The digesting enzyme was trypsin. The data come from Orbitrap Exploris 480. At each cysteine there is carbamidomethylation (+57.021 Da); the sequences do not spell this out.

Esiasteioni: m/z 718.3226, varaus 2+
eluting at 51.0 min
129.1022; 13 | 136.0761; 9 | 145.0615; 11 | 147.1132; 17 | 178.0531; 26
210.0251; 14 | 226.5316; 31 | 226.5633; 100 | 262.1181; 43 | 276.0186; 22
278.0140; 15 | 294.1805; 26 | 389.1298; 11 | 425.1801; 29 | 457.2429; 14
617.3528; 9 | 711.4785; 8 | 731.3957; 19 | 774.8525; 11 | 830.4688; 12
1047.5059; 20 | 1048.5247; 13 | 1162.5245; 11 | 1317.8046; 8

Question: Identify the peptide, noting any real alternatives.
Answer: SGEDGCVNLDELK [near certain, 99%]

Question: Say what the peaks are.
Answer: 1047.5059 is y9 | 731.3957 is y6 | 147.1132 is y1 | 129.1022 is y1-18 | 830.4688 is y7 | 389.1298 is b4 | 145.0615 is b2 | 1162.5245 is y10 | 617.3528 is y5

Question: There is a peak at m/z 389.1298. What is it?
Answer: You are looking at b4 at m/z 389.1298, which corresponds to the first 4 residues (SGED), charge 1+.

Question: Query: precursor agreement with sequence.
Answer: +0.7 ppm, based on a calculated m/z of 718.3221.

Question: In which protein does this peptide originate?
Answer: Probable glycine dehydrogenase (decarboxylating) subunit 2 (gcvPB, A0A7C4VVU4, Fervidobacterium pennivorans), residues 183 to 195.